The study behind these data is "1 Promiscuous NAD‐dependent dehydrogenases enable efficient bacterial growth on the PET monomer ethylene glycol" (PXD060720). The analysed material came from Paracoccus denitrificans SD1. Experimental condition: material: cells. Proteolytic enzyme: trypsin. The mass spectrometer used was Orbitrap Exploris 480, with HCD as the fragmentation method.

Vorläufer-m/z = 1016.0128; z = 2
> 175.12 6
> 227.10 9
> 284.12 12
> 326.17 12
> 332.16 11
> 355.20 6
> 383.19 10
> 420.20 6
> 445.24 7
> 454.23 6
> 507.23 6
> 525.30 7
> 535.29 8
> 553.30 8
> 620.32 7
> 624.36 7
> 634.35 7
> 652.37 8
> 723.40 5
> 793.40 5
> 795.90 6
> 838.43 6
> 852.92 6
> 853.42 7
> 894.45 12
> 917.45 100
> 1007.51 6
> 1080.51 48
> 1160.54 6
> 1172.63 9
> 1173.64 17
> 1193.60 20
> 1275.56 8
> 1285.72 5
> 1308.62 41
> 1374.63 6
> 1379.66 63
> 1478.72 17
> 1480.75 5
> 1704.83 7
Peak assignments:
y1 +R	175.12
y4 +GGM	420.20
y5 +S	507.23
y6 +L	620.32
y9 +PAE	917.45
y10 +Y	1080.51
y11 +L	1193.60
y12 +D	1308.62
y13 +A	1379.66
y14 +V	1478.72
y16 +PE	1704.83
y16²⁺	852.92
b6	553.30
b7 +V	652.37
b8 +A	723.40
b9 +D	838.43
b6-H2O	535.29
b7-H2O	634.35
a6	525.30
precursor-NH3²⁺	1007.51
int PE	227.10
int GPE	284.12
int PEV	326.17
int YPA	332.16
int GPEV	383.19
int LYPA	445.24
y16²⁺ isotope	853.42
Candidates, best first:
1. VGLGPEVADLYPAELSGGMR 99%
PTMs: none; Error: -1.6 ppm; Bonds covered: 11 of 19; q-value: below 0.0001; Protein match: ABC transporter related protein (Pden_3691, A1B8B4); Residues: 119-138; Organism: Paracoccus denitrificans; Observed mass: 2030.011 Da